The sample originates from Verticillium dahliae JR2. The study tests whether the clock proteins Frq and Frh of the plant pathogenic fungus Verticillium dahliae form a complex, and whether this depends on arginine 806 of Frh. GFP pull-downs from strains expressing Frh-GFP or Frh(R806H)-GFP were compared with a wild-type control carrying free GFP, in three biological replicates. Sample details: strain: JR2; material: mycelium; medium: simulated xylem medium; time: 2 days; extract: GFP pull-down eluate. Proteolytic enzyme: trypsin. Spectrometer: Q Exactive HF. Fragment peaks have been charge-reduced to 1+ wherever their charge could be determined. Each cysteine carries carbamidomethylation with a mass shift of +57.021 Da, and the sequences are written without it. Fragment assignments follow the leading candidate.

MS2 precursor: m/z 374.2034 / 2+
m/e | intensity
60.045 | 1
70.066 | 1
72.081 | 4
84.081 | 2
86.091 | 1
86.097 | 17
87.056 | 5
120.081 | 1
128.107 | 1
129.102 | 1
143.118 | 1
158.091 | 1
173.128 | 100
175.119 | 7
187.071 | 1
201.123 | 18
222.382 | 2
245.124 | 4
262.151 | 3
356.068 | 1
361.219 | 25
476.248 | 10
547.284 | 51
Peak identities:
173.128: a2+
547.284: y5+
361.219: y3+
201.123: b2+
86.097: immonium L/I
476.248: y4+
175.119: y1+
245.124: y2-NH3+
72.081: immonium V
262.151: y2+
60.045: a1+
187.071: AD internal
158.091: y1-NH3+
Proposed peptide: SLADVSR (confidence 95%); SIADVSR (confidence 5%)
I/L variants: identical fragment masses.
PTMs: none
Molecular formula: C30H54N10O12
Mass error: -0.0 ppm
Matched intensity: 93%
Bond coverage: 5 of 6
Stretches of unproven order: S1-L2